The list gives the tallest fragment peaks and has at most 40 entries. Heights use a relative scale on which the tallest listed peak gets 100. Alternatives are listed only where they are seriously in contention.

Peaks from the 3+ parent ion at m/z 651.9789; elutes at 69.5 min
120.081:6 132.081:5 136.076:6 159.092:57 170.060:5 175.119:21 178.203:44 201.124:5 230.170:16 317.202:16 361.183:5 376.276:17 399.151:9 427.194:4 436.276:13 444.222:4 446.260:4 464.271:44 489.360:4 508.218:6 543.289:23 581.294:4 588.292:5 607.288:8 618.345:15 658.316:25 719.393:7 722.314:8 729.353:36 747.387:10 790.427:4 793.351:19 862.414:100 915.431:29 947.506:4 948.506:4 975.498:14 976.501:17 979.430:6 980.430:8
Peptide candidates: {"(tmt)-SFPGEDIWADVM(ox)ADR": "99%"}
Monoisotopic mass: 1952.9141 Da; Precursor error: +0.4 ppm; Bonds covered: 12 of 14; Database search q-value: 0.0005; Source protein: NAD-dependent protein deacetylase sirtuin-3 (Sirt3, Q8R104); Residues: 197-211; Precursor neutral mass: 1952.915 Da; Stretches of unproven order: P3-G4, A13-D14
Labelled peaks: 175.12 (y(1)); 361.18 (y(3)); 508.22 (y(4)); 607.29 (y(5)); 722.31 (y(6)); 793.35 (y(7)); 979.43 (y(8)); 317.20 (b(1)); 464.27 (b(2)); 618.35 (b(4)); 747.39 (b(5)); 862.41 (b(6)); 975.50 (b(7)); 444.22 (y(4)-CH4SO); 543.29 (y(5)-CH4SO); 658.32 (y(6)-CH4SO); 729.35 (y(7)-CH4SO); 915.43 (y(8)-CH4SO); 446.26 (b(2)-H2O); 436.28 (a(2)); 719.39 (a(5)); 947.51 (a(7)); 399.15 (int PGED); 120.08 (imm F); 159.09 (imm W); 230.17 (cleaved tag); 948.51 (a(7) M+1); 976.50 (b(7) M+1)

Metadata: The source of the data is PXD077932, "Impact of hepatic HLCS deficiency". The biological source of the sample is Mus musculus. Experimental condition: run type: fraction series; material: liver; genotype: Hlcs floxed; time: 24 h fasted; tmt mix: eGFP-injected control and iCre-injected Hlcs liver knockout; fraction: 15. Enzyme used for proteolysis: trypsin. How were the spectra acquired? On Orbitrap Fusion Lumos, using HCD.